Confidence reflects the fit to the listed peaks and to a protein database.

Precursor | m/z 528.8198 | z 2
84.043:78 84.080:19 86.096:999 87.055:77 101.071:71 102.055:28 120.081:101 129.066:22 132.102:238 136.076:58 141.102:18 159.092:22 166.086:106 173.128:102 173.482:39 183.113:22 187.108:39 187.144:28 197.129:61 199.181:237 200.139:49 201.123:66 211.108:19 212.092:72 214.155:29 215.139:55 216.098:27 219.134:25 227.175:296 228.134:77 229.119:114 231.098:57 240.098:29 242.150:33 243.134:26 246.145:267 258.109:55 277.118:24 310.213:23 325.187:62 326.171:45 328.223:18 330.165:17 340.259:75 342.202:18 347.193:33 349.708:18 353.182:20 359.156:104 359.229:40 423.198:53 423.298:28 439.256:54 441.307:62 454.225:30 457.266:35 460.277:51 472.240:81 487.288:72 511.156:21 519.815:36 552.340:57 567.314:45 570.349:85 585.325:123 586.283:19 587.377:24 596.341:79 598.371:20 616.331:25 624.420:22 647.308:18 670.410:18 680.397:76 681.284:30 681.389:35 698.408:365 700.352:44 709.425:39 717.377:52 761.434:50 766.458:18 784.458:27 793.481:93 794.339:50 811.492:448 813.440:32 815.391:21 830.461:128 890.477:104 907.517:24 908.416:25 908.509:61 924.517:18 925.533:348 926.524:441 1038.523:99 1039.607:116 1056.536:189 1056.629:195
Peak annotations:
84.043	immonium E-H2O
86.096	immonium L/I
87.055	immonium N
101.071	immonium Q
102.055	immonium E
132.102	y1
187.144	int LT-CO
197.129	int LT-H2O
199.181	a2
214.155	int QI-CO
215.139	int LT
227.175	b2
228.134	y2-H2O
229.119	y2-NH3
231.098	int TE
240.098	int EQ-H2O
242.150	int QI
246.145	y2
258.109	int EQ
310.213	int LLT-H2O
328.223	int LLT
340.259	b3
342.202	y3-NH3
359.156	int TEQ
359.229	y3
423.298	b4-H2O
441.307	b4
457.266	int LLTE
472.240	int LTEQ
487.288	y4
519.815	precursor-H2O(2+)
552.340	b5-H2O
570.349	b5
616.331	y5
670.410	a6
680.397	b6-H2O
698.408	b6
700.352	y6-NH3
717.377	y6
793.481	b7-H2O
811.492	b7
813.440	y7-NH3
830.461	y7
907.517	b8-H2O
908.509	b8-NH3
925.533	b8
926.524	y8-NH3
1056.629	precursor
Leading candidate: ILLTEQINL
Confidence: high
Modifications: none
Elemental formula: C48H85N11O15
Calculated monoisotopic mass: 1055.6227 Da
Intensity explained: 71%
Cleavages seen: 7 of 8
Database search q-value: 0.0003
Another precursor seems to contribute: SLAPNIISQL (2+, m/z 528.31): b2 201.123, y3 347.193, y4 460.277, b6 596.341, b7 709.425, y7 784.458, b9 924.517

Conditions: The sample was obtained from Homo sapiens. Sample conditions: run type: fraction series; strain: SK-N-MC expressing HLA-A*02:01; material: cells; health: Ewing sarcoma; treatment: untreated; extract: HLA class I peptides (bb7.2 immunoprecipitation); fraction: 10. No protease digestion was performed before the peptides were measured. The instrument in this experiment was Orbitrap Fusion.